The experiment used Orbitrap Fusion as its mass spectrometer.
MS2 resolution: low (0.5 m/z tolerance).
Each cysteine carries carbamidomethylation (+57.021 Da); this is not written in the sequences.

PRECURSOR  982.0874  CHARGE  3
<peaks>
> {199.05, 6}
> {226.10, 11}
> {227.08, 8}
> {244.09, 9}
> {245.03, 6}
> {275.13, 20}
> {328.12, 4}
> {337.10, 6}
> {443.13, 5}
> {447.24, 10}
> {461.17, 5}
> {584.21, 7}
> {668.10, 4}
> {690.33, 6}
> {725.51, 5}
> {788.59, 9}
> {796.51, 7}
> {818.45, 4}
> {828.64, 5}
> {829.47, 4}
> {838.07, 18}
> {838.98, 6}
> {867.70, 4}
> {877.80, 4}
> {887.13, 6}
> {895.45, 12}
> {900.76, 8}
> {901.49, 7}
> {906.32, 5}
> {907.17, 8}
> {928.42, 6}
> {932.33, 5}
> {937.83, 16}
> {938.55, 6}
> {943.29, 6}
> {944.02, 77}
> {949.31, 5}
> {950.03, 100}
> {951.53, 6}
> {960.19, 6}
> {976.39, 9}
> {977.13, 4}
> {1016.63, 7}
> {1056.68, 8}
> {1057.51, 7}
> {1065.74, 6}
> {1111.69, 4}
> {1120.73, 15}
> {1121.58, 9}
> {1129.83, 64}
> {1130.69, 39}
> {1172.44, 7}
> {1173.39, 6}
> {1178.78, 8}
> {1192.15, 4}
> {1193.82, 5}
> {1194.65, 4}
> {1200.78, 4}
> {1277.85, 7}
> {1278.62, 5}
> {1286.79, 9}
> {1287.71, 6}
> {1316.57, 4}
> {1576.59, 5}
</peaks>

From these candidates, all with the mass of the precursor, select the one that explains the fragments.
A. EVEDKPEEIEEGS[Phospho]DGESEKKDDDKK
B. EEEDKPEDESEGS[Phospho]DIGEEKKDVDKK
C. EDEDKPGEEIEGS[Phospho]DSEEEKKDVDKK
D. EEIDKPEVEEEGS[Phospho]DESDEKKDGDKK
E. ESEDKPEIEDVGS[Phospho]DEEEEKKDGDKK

Answer: E
b and y ions matched to peaks: 5 for A, 5 for B, 7 for C, 9 for D and 17 for E.

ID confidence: secure, 99%
Peak identities: b2-H2O (199.05) | y2 (275.13) | b3-H2O (328.12) | b4-H2O (443.13) | y4 (447.24) | b4 (461.17) | y6 (690.33) | y12 2+ (725.51) | y14-H3PO4 2+ (788.59) | y7 (818.45) | y15-H3PO4 2+ (838.07) | y15 2+ (887.13) | y16-H3PO4 2+ (895.45) | b24-H3PO4 3+ (900.76) | b8 (928.42) | y16 2+ (944.02) | prec-H2O 3+ (976.39) | y18-H3PO4 2+ (1016.63) | y18-H2O 2+ (1056.68) | y18 2+ (1065.74) | y19 2+ (1129.83) | b10 (1172.44) | b10 isotope (1173.39) | y20 2+ (1178.78) | b20 2+ (1192.15) | y21-H3PO4 2+ (1193.82) | b21-H3PO4 2+ (1200.78) | b23-H3PO4 2+ (1286.79) | y11-H2O (1316.57)